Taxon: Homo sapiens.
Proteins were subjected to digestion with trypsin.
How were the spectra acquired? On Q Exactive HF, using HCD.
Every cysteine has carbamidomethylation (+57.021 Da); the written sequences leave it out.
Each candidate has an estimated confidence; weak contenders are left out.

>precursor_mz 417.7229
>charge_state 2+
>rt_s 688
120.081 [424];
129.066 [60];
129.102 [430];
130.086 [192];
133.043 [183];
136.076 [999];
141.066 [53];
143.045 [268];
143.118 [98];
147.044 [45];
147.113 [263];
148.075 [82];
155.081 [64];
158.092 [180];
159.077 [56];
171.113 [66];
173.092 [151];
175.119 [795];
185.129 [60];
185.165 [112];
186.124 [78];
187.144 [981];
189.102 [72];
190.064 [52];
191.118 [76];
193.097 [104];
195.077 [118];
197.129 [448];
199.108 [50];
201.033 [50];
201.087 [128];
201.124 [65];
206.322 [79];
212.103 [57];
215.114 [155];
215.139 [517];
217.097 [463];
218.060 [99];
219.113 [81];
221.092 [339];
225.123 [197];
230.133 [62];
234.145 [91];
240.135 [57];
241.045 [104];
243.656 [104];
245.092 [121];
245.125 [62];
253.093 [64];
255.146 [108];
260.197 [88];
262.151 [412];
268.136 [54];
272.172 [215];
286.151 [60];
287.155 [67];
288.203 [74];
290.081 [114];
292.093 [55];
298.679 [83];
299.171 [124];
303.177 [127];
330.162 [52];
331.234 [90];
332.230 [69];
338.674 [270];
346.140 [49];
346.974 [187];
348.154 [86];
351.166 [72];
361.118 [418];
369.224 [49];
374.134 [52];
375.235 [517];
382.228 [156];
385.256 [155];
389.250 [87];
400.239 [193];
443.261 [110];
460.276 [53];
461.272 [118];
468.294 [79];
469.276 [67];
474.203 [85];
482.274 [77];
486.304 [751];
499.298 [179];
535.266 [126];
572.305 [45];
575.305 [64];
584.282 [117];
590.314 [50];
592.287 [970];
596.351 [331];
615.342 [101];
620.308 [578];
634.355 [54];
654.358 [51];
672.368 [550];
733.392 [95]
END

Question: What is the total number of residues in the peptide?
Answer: 7 residues long.

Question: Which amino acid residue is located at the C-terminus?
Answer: Lysine, i.e. K.

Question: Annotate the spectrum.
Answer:
147.113 → y1 +K
260.197 → y2 +L
331.234 → y3 +A
460.276 → y4 +E
620.308 → y5 +C
733.392 → y6 +L
215.139 → b2 +TL
129.102 → y1-H2O
130.086 → y1-NH3
197.129 → b2-H2O
187.144 → a2
133.043 → immonium C(cam)

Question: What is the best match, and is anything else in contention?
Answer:
- TLCEALK (confidence 99%)

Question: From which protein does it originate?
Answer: NACHT, LRR and PYD domains-containing protein 4 (NLRP4, Q96MN2), residues 826 to 832.

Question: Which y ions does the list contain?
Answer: y1, y2, y3, y4, y5 and y6.

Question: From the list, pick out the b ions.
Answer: b2.